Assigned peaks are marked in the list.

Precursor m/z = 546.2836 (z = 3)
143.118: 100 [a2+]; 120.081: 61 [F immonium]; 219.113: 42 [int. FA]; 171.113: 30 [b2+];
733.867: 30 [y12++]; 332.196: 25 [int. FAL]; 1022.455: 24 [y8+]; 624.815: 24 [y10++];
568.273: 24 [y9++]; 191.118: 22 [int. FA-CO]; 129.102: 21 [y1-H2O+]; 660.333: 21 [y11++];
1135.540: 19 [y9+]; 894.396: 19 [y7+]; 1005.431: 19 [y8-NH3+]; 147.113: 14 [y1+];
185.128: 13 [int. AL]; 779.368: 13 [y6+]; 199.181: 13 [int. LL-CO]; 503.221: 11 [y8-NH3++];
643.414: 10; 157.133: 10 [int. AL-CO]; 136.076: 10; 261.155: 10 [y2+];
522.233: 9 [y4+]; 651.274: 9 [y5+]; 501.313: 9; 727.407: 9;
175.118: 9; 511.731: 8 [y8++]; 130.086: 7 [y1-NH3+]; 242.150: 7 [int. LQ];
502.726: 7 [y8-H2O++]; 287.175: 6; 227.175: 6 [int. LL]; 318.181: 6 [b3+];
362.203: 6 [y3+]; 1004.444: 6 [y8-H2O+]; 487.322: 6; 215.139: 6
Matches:
#1 AVFALLQDKEC(+57.02)TNK (99%)
Modified residues: carbamidomethylation on C11; Chemical formula: C71H117N19O23S; Explained intensity: 91%; Backbone bonds with an ion: 12 of 13; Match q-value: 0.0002; Precursor neutral mass: 1635.829 Da

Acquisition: Sample details: organism: microbial mat metagenome (Epsilon- and Gammaproteobacteria); material: filamentous microbial biofilm; setting: shallow-water marine gas vent, about 3 m depth; extract: total protein, Laemmli buffer and urea, in-gel trypsin digest; method: label-free nanoLC-MS/MS, C18, Q Exactive HF, data-dependent acquisition. Digestion was done with trypsin.